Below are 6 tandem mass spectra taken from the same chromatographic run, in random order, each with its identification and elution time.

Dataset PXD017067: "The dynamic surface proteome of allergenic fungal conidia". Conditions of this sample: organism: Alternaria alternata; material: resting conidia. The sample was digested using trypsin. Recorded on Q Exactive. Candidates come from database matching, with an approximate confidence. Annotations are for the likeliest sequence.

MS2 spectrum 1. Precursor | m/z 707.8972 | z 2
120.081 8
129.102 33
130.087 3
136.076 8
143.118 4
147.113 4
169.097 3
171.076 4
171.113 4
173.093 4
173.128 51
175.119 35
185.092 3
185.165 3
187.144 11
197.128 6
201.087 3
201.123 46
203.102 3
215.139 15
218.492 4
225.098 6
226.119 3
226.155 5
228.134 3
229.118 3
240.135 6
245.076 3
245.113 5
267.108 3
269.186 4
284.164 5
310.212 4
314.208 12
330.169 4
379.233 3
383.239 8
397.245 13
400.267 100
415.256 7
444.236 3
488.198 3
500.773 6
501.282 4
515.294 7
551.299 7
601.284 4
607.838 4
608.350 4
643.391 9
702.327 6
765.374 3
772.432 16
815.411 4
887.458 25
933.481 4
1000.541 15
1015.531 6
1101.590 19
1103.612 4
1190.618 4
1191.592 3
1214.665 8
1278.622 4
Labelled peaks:
y1: 175.119
y3: 400.267
y4: 515.294
y5: 643.391
y6: 772.432
y7: 887.458
y7++: 444.236
y8: 1000.541
y8++: 500.773
y9: 1101.590
y9++: 551.299
y10: 1214.665
y10++: 607.838
b2: 201.123
b3: 314.208
b4: 415.256
b9: 1015.531
y3-NH3: 383.239
b4-H2O: 397.245
a2: 173.128
int(LT-CO): 187.144
int(LT-H2O): 197.128
int(LT): 215.139
int(PK): 226.155
int(LD): 229.118
int(DE): 245.076
int(TLD): 330.169
int(DEKD): 488.198
Best match: SLLTLDEKDPKR - 0.99
Eluted at 19.4 min

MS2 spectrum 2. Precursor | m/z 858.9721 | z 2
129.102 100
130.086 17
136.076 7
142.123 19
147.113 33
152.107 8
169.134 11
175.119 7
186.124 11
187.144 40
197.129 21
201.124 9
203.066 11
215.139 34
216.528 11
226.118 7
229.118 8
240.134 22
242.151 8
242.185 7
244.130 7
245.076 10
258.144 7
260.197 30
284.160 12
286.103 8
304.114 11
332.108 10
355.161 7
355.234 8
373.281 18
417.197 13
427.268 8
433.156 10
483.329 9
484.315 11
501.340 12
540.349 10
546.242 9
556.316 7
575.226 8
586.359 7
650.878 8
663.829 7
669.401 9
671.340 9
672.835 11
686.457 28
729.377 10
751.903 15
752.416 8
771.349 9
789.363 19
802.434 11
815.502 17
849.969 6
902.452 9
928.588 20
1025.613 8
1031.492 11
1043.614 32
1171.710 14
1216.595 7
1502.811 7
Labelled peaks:
y1: 147.113
y2: 260.197
y3: 373.281
y4: 501.340
y6: 686.457
y7: 815.502
y8: 928.588
y9: 1043.614
y10: 1171.710
y10++: 586.359
y11++: 650.878
y13: 1502.811
y13++: 751.903
y14++: 802.434
b2: 215.139
b4: 417.197
b5: 546.242
b7: 789.363
b8: 902.452
b9: 1031.492
b11: 1216.595
b12++: 672.835
b13++: 729.377
y1-H2O: 129.102
y1-NH3: 130.086
y2-H2O: 242.185
y4-H2O: 483.329
y4-NH3: 484.315
y9-H2O: 1025.613
b2-H2O: 197.129
b3-H2O: 284.160
b7-H2O: 771.349
b12-H2O++: 663.829
a2: 187.144
precursor-H2O++: 849.969
int(GK): 186.124
int(DL-CO): 201.124
int(SD): 203.066
int(DL): 229.118
int(EK-H2O): 240.134
int(QL): 242.151
int(KD): 244.130
int(DE): 245.076
int(EK): 258.144
int(TSD-H2O): 286.103
int(TSD): 304.114
int(SDE): 332.108
int(QLL): 355.234
int(GKQL): 427.268
int(TSDE): 433.156
Best match: LTSDEKDLEGKQLLK - 0.99
Eluted at 20.1 min

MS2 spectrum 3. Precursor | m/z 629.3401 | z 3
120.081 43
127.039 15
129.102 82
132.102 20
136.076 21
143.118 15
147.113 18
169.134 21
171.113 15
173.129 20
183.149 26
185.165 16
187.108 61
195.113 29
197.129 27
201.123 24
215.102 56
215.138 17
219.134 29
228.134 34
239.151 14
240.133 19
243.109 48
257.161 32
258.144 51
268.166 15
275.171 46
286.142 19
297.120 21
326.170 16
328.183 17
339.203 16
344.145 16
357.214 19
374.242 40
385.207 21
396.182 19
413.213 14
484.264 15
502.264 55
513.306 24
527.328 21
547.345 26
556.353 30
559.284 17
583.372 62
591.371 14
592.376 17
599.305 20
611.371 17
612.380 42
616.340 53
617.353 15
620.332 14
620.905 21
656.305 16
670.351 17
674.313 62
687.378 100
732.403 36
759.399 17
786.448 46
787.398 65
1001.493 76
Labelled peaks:
y1: 147.113
y2: 275.171
y3: 374.242
y6: 616.340
y7: 687.378
y8: 786.448
b4: 502.264
b5: 559.284
b6: 674.313
b7: 787.398
b9: 1001.493
y1-H2O: 129.102
y2-H2O: 257.161
y2-NH3: 258.144
y3-NH3: 357.214
y7-NH3: 670.351
b6-H2O: 656.305
a7: 759.399
int(GAV): 228.134
int(ANG): 243.109
int(GDI): 286.142
int(VGDI): 385.207
imm(Y): 136.076
Best match: (pyro)-QYKVGDIVDVVANGAVQK - 0.99
Eluted at 45.2 min

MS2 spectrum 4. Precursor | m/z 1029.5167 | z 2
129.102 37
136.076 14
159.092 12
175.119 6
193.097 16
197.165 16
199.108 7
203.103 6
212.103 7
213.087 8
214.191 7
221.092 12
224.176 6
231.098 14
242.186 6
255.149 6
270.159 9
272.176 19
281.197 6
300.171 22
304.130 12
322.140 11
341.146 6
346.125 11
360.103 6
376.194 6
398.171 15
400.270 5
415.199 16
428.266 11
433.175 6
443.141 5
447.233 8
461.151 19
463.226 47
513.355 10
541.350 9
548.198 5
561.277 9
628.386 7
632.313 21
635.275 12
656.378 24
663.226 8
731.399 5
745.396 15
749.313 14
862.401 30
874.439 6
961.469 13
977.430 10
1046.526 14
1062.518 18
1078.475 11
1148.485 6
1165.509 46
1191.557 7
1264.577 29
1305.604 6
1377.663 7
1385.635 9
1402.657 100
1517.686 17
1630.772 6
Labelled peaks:
y1: 175.119
y3: 376.194
y4: 447.233
y5: 561.277
y6: 632.313
y7: 745.396
y8: 874.439
y9: 961.469
y10: 1062.518
y11: 1191.557
y12: 1305.604
y13: 1402.657
y14: 1517.686
y15: 1630.772
b2: 242.186
b3: 428.266
b4: 541.350
b5: 656.378
y13-NH3: 1385.635
b2-H2O: 224.176
a2: 214.191
a3: 400.270
a4: 513.355
a5: 628.386
int(PNE): 341.146
int(WLD): 415.199
imm(W): 159.092
Best match: KIWLDPNETSEIANANSR - 0.99
Eluted at 33.9 min

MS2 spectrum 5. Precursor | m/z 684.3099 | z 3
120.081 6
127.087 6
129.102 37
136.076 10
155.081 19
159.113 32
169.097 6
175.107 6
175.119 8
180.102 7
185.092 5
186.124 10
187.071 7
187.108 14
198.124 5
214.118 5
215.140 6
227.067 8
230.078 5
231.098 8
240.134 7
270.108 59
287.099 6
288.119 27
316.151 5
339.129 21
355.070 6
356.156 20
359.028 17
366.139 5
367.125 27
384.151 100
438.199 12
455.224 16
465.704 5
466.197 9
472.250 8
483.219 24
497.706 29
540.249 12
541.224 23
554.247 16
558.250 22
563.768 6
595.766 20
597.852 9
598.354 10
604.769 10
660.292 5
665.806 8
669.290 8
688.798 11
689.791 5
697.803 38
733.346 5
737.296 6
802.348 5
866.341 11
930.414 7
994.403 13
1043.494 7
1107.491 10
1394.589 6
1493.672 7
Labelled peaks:
y2: 175.107
y6: 558.250
b2: 187.108
b3: 316.151
b6: 737.296
b7: 866.341
b8: 994.403
b8++: 497.706
b9: 1107.491
b9++: 554.247
b10++: 604.769
b11++: 669.290
b12: 1394.589
b12++: 697.803
b13: 1493.672
y6-H2O: 540.249
y6-NH3: 541.224
b2-H2O: 169.097
b7-CH4SO: 802.348
b9-CH4SO: 1043.494
b10-H2O++: 595.766
b11-H2O++: 660.292
b12-H2O++: 688.798
a2: 159.113
int(PGD): 270.108
int(GDN): 287.099
int(TEG): 288.119
int(PGDN): 384.151
int(PGDNV): 483.219
Best match: SVEM(ox)HHEQLTEGVPGDNVG - 0.95
Eluted at 21.1 min

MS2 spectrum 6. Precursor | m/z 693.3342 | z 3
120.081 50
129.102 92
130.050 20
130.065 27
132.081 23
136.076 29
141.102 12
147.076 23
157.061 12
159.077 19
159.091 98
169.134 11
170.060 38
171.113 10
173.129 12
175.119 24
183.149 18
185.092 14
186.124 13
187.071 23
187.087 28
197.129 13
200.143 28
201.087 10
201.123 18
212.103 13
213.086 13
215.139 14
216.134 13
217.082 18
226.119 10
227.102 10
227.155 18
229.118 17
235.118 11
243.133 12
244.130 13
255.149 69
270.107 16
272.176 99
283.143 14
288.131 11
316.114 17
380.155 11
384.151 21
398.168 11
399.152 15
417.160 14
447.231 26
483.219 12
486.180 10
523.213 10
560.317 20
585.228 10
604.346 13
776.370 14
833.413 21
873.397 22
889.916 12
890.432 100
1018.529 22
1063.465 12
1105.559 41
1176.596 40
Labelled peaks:
y1: 175.119
y4: 447.231
y5: 560.317
y8: 833.413
y9: 890.432
y10: 1018.529
y11: 1105.559
y12: 1176.596
y17++: 889.916
a2: 272.176
int(DAE): 316.114
int(DAET): 417.160
imm(W): 159.091
Best match: WIDAETWASKGGSEIGTNR - 0.99
Eluted at 34.9 min